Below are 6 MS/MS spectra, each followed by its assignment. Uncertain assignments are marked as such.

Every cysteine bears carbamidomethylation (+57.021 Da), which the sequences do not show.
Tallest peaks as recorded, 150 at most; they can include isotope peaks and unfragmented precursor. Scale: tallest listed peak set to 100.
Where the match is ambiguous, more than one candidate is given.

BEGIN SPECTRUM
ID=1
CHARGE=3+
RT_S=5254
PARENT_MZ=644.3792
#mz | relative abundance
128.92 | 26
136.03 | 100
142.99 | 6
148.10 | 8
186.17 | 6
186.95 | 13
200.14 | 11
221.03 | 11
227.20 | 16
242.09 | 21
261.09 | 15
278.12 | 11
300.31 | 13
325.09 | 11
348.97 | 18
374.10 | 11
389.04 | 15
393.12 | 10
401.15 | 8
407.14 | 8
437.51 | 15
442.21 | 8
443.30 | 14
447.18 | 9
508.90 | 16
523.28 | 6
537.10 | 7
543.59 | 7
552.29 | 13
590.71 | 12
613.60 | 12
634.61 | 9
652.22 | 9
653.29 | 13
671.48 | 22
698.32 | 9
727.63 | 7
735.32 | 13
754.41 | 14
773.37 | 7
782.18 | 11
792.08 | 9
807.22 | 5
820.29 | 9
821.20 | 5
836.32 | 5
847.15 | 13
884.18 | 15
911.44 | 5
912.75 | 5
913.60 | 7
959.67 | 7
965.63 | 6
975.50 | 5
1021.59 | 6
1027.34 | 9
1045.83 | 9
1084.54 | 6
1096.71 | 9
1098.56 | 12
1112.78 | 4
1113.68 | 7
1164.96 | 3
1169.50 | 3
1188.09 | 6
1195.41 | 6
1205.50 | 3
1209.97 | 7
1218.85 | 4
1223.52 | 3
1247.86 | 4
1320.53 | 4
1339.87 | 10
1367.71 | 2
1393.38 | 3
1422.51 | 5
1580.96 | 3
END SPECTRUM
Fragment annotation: [(136.03, "immonium Y"), (221.03, "b2"), (261.09, "y2"), (278.12, "b3"), (348.97, "b4"), (374.10, "y3"), (613.60, "y11(2+)"), (653.29, "y6-18"), (671.48, "y6"), (782.18, "y14-18(2+)"), (912.75, "y8"), (1112.78, "y10"), (1339.87, "y12"), (1580.96, "y14")]
Interpretation: YGGALQNLSLKLPVTINK via the M+2 peak [0.99]
Mods: none
Residues whose order the peaks leave open: Y1-G2, L5-Q6, S9-L10, K11-L12, P13-T15, N17-K18

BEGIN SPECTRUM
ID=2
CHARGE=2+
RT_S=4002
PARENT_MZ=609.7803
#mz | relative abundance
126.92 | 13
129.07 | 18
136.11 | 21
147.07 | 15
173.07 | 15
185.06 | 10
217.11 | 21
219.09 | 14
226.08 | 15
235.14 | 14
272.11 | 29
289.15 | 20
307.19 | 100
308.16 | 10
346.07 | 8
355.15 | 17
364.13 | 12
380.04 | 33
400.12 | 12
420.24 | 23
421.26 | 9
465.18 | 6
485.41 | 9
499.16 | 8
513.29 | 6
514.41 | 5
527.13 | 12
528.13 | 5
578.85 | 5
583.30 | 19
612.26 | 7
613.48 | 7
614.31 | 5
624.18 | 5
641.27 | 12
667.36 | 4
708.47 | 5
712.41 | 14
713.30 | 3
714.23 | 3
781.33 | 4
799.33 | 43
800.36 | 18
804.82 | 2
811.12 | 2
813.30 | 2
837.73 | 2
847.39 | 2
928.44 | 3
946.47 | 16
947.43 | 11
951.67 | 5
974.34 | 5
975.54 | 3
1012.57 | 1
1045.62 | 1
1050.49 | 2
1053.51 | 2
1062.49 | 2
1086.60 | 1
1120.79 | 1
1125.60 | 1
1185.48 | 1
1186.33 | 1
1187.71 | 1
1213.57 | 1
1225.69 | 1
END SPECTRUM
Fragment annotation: [(129.07, "y1-18"), (136.11, "immonium Y"), (147.07, "y1"), (173.07, "b2"), (272.11, "b3"), (289.15, "y2-18"), (307.19, "y2"), (400.12, "y6(2+)"), (420.24, "y3"), (421.26, "y3 isotope"), (583.30, "y4"), (712.41, "y5"), (713.30, "y5 isotope"), (799.33, "y6"), (800.36, "y6 isotope"), (928.44, "y7-18"), (946.47, "y7"), (947.43, "y7 isotope")]
Interpretation: GDVFSEYICK via the M+1 peak [0.99]
Mods: only the fixed ones
Residues whose order the peaks leave open: G1-D2

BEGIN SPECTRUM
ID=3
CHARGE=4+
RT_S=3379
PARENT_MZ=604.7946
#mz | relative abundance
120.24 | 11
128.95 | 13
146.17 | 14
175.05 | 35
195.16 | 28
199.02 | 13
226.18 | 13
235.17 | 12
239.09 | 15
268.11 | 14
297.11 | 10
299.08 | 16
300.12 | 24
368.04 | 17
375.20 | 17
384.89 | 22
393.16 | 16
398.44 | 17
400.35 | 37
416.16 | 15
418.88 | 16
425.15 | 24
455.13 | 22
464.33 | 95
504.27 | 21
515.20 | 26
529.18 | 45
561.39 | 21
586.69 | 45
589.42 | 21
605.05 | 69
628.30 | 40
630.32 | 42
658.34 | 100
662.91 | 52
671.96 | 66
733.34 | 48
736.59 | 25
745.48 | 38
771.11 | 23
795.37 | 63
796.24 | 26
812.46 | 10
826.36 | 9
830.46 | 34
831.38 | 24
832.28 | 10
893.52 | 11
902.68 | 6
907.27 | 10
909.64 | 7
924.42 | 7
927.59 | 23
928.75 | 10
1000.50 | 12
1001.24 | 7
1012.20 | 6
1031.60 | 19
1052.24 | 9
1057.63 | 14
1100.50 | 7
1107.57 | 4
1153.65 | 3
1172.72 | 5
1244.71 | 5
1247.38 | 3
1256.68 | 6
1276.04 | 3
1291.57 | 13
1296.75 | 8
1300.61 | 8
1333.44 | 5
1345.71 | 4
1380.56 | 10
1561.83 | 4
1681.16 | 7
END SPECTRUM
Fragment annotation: [(120.24, "immonium F"), (297.11, "b2"), (398.44, "b6(2+)"), (425.15, "b10(3+)"), (464.33, "y8(2+)"), (529.18, "b8(2+) or y9(2+)"), (586.69, "b9(2+)"), (628.30, "b10-18(2+)"), (630.32, "a5"), (658.34, "b5"), (733.34, "y6"), (745.48, "b12(2+)"), (795.37, "b6"), (796.24, "b6 isotope"), (812.46, "y7-18"), (830.46, "y7"), (909.64, "y8-18"), (924.42, "b7-18"), (927.59, "y8"), (928.75, "y8 isotope"), (1057.63, "b18(2+)"), (1244.71, "y11")]
Interpretation: [Delta:H(2)C(2)]-NRDFVHFDDTSEPPTETVRK [0.70]; something else [0.30]

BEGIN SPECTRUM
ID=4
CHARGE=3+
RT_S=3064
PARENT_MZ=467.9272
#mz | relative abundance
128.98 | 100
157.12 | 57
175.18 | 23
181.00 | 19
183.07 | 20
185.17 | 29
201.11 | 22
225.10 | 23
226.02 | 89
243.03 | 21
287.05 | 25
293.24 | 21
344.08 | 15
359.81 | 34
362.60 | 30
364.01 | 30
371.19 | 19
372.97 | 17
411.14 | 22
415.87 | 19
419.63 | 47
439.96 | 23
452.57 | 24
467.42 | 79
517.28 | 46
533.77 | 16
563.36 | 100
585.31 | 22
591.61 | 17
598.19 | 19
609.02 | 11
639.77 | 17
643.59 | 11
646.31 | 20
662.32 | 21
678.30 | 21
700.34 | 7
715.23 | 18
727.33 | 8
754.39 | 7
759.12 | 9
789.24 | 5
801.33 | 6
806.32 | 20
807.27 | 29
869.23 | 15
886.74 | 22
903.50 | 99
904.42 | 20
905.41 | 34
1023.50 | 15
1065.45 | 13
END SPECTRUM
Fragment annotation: [(157.12, "a2 or y1-18"), (175.18, "y1"), (185.17, "b2"), (362.60, "b7(2+)"), (419.63, "b8(2+)"), (452.57, "y7(2+)"), (563.36, "y4"), (609.02, "y10(2+)"), (678.30, "y5"), (789.24, "y6-17"), (806.32, "y6"), (903.50, "y7"), (904.42, "y7 isotope")]
Interpretation: ALANKPQDFQIR via the M+1 peak [0.99]
Mods: none
Residues whose order the peaks leave open: A1-L2, A3-K5, F9-I11

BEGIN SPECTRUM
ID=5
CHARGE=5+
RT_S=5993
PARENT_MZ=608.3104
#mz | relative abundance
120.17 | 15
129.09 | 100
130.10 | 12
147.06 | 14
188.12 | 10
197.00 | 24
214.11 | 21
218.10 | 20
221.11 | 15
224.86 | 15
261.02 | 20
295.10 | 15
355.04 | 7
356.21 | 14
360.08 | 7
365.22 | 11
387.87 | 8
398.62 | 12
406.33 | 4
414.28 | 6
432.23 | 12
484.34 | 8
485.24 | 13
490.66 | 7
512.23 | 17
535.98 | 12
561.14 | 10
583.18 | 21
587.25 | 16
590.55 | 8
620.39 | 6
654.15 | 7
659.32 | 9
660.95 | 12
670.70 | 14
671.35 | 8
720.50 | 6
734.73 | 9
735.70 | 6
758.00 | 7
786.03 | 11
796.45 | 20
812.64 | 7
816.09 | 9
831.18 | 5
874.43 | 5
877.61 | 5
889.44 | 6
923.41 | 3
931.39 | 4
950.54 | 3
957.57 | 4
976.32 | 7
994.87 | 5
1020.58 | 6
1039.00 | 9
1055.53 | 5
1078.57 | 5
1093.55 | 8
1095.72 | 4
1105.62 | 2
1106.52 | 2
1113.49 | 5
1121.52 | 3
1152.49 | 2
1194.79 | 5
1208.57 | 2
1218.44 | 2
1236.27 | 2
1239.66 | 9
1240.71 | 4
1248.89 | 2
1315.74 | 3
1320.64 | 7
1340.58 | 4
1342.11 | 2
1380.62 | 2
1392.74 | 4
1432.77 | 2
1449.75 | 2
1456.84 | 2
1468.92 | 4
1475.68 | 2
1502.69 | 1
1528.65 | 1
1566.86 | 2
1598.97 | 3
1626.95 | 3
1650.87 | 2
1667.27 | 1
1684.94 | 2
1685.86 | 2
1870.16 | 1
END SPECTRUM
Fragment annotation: [(120.17, "immonium F"), (129.09, "y1-18"), (147.06, "y1"), (214.11, "a2"), (218.10, "y2"), (356.21, "b3-17"), (365.22, "y3"), (398.62, "y6(2+)"), (485.24, "b4-17"), (512.23, "y4"), (583.18, "b5-18"), (659.32, "y5"), (670.70, "y11(2+)"), (720.50, "b12(2+)"), (734.73, "y12(2+)"), (796.45, "y6"), (1020.58, "y8-17"), (1055.53, "b18-18(2+)"), (1152.49, "y9"), (1239.66, "y10 or b10"), (1340.58, "y11"), (1684.94, "y14"), (1685.86, "y14 isotope")]
Interpretation: QLMEVFKFDTISEKTSDQIHFFFAK via the M+1 peak [0.98]
Mods: none
Residues whose order the peaks leave open: Q1-I11, T15-S16, D17-I19

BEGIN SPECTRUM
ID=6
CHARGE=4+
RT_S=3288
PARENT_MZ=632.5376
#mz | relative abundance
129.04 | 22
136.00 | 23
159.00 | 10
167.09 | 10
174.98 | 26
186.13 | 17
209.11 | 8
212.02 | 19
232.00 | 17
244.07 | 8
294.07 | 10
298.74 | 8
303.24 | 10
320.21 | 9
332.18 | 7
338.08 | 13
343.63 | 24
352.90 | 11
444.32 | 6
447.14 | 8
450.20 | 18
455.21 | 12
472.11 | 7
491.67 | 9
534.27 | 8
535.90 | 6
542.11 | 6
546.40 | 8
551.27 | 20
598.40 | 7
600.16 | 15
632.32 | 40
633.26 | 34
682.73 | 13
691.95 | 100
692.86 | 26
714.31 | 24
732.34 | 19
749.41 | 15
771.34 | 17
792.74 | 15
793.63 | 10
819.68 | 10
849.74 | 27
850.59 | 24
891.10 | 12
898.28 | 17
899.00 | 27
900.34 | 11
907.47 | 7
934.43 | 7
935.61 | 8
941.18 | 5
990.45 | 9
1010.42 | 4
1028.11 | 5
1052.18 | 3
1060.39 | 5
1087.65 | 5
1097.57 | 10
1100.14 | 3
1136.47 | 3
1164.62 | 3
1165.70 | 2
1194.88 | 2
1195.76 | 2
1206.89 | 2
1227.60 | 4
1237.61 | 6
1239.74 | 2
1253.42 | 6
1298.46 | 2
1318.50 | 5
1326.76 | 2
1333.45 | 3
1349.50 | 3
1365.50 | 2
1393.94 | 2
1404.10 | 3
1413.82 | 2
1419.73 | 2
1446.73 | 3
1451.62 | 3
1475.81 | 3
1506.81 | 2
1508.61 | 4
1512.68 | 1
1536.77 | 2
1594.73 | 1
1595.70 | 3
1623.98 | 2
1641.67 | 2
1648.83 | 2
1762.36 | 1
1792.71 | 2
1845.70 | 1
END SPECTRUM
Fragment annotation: [(136.00, "immonium Y"), (159.00, "b2"), (174.98, "y1"), (450.20, "y4"), (455.21, "b5-18"), (534.27, "y5-17"), (551.27, "y5"), (682.73, "y11-18(2+)"), (691.95, "y11(2+)"), (714.31, "y6"), (732.34, "b7"), (749.41, "y12(2+)"), (771.34, "y7"), (792.74, "y13(2+)"), (849.74, "y14(2+)"), (898.28, "y15(2+) or b16-18(2+)"), (907.47, "b16(2+)"), (934.43, "y8"), (1028.11, "y17(2+)"), (1097.57, "y9")]
Interpretation: GTGKECVPNSN[Deamidated]ERYYGYTGAFR [0.98]
Mods: deamidation on N11
Residues whose order the peaks leave open: G1-T2, G3-E5, C6-V7, E12-R13, G19-F21

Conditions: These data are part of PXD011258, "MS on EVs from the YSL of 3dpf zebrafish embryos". The sample was sourced from Danio rerio. Embryos dissociated with collagenase I; exosomes isolated from supernatant by ultracentrifugation; GFP-trap enrichment; nanoLC C18 100 min gradient on Orbitrap Fusion, HCD with ion trap MS2. Proteins were subjected to digestion with trypsin. Setup: LTQ Orbitrap, HCD. The fragment scans are low resolution (about ±0.5 m/z).